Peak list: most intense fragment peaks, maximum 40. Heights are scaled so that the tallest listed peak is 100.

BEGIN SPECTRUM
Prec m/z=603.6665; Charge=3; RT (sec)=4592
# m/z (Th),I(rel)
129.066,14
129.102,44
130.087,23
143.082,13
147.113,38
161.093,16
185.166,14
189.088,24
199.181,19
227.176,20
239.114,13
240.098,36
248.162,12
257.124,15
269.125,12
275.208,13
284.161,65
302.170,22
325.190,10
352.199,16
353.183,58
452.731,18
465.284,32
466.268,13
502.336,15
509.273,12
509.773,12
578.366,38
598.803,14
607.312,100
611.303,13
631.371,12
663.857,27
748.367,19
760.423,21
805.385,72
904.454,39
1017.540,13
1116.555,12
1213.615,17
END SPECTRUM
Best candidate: QQLIIPGNNAEEVQKK, firm
Mods: none
Calculated monoisotopic mass: 1807.9792 Da
Mass error: -0.9 ppm
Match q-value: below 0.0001
Source protein: Acetyl-CoA carboxylase (pod-2, H2L0M0)
Position in protein: 1300-1315
Organism: Caenorhabditis elegans
Measured neutral mass: 1807.978 Da
Order taken from the database: G7-A10, V13-Q14
Fragment ions:
607.312 → y11^2
353.183 → b3-17
129.102 → y1-18
147.113 → y1
578.366 → b5-18
240.098 → b2-17
465.284 → b4-18
663.857 → y12^2
130.087 → y1-17
760.423 → y6
227.176 → LI internal
199.181 → LI-28 internal
1213.615 → y11
352.199 → b3-18
257.124 → b2
502.336 → y4
598.803 → y11-17^2
275.208 → y2
239.114 → b2-18
466.268 → b4-17
631.371 → y5
1116.555 → y10
269.125 → PGN internal
Probable second peptide in the scan: STLVGHDTFTK [z=2] - b2 189.088, y2 248.162, b3 302.170, y5 611.303, y6 748.367, y7 805.385, y8 904.454, y9 1017.540

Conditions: This one is from Caenorhabditis elegans. Recorded for this sample: material: whole animals, neuronal proteins labelled by TurboID; genotype: pan-neuronal pkc-1(A160E) gain of function; pan-neuronal TurboID; time: young adult; extract: streptavidin-enriched proteins, total peptides. Enzymatic digestion was performed using trypsin. Precursors were fragmented using HCD; instrument: Q Exactive HF.